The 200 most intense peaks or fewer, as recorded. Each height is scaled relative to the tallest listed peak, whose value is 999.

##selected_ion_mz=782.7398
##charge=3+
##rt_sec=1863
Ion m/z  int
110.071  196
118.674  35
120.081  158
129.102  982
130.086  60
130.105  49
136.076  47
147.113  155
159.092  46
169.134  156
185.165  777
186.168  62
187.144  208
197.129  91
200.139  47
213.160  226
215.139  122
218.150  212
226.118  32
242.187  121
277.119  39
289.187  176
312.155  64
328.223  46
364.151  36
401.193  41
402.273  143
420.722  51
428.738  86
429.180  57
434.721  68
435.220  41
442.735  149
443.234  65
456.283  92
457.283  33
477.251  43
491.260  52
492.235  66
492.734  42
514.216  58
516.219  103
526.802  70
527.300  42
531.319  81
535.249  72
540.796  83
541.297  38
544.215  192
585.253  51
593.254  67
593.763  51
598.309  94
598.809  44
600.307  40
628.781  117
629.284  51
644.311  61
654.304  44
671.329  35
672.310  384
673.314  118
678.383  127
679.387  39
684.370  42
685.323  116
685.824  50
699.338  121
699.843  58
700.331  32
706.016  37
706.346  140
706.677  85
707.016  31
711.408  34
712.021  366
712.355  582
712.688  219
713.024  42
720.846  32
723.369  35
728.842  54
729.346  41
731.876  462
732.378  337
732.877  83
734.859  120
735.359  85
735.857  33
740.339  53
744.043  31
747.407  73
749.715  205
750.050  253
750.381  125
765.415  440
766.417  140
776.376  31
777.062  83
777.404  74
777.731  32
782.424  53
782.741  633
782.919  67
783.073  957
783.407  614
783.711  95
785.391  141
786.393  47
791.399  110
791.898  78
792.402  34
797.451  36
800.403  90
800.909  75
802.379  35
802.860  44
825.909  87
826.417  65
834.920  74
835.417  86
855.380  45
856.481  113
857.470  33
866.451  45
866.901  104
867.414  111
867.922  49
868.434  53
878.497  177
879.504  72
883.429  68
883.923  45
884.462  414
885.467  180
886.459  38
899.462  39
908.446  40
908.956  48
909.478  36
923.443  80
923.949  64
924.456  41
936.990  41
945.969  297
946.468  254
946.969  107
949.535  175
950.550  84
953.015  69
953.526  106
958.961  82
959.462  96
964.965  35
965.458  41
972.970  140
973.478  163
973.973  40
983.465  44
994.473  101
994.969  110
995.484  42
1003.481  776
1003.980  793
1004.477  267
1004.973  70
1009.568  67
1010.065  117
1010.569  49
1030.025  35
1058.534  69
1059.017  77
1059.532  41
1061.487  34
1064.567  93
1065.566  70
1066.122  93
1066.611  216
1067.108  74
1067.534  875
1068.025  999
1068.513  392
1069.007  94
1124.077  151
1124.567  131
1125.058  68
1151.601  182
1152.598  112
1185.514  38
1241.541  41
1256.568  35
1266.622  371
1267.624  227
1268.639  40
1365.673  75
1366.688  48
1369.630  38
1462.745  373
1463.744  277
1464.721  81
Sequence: VLKDGSFHPVDSDALSFELAAK - 99%
Mods: none
Theoretical neutral mass: 2345.1903 Da
Precursor error: +3.1 ppm
Intensity explained: 69%
Protein match: Elongation factor G (fusA, F0REZ0)
Species: Cellulophaga lytica
Termini: one end was not made by the enzyme
Order taken from the database: G5-F7
Interpreted peaks:
110.071,H immonium
120.081,F immonium
129.102,y1-H2O
130.086,y1-NH3
130.105,y1-H2O iso1
147.113,y1
169.134,int. PV-CO
185.165,a2
186.168,a2 iso1
197.129,int. PV
200.139,y2-H2O
213.160,b2
218.150,y2
242.187,int. LK
277.119,int. FE
289.187,y3
312.155,int. PVD
364.151,int. SFE
402.273,y4
442.735,b8++
443.234,b8++ iso1
456.283,b4
457.283,b4 iso1
491.260,b9++
514.216,int. PVDSD
531.319,y5
540.796,b10++
541.297,b10++ iso1
585.253,int. PVDSDA
598.309,b11++
598.809,b11++ iso1
678.383,y6
679.387,y6 iso1
699.338,b13++
699.843,b13++ iso1
712.021,y20+++
712.355,y20+++ iso1
712.688,y20+++ iso2
713.024,y20+++ iso3
723.369,y14-NH3++
731.876,y14++
732.378,y14++ iso1
732.877,y14++ iso2
734.859,b14++
735.359,b14++ iso1
735.857,b14++ iso2
747.407,b7
749.715,y21+++
750.050,y21+++ iso1
750.381,y21+++ iso2
765.415,y7
766.417,y7 iso1
777.062,precursor-NH3+++
777.404,precursor-NH3+++ iso1
777.731,precursor-NH3+++ iso2
782.741,precursor+++
783.073,precursor+++ iso1
783.407,precursor+++ iso2
791.399,b15++
791.898,b15++ iso1
792.402,b15++ iso2
800.403,y15++
800.909,y15++ iso1
825.909,b16-H2O++
826.417,b16-H2O++ iso1
834.920,b16++
835.417,b16++ iso1
866.451,b8-H2O
878.497,y8
879.504,y8 iso1
884.462,b8
885.467,b8 iso1
908.446,b17++
908.956,b17++ iso1
945.969,y18++
946.468,y18++ iso1
946.969,y18++ iso2
949.535,y9
972.970,b18++
973.478,b18++ iso1
973.973,b18++ iso2
994.473,y19-H2O++
994.969,y19-H2O++ iso1
1003.481,y19++
1003.980,y19++ iso1
1004.477,y19++ iso2
1004.973,y19++ iso3
1059.017,y20-NH3++
1064.567,y10
1065.566,y10 iso1
1067.534,y20++
1124.077,y21++
1151.601,y11
1152.598,y11 iso1
1266.622,y12
1267.624,y12 iso1
1462.745,y14
1463.744,y14 iso1

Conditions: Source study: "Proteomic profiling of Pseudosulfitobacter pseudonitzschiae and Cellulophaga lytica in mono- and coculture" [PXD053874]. Organisms in this study: Cellulophaga lytica and Pseudosulfitobacter pseudonitzschiae. Recorded for this sample: material: cells from agar colonies; medium: RMAR agar (1.2% agar). Digestion of the proteins employed trypsin. MS/MS on Orbitrap Exploris 480, fragmentation by HCD.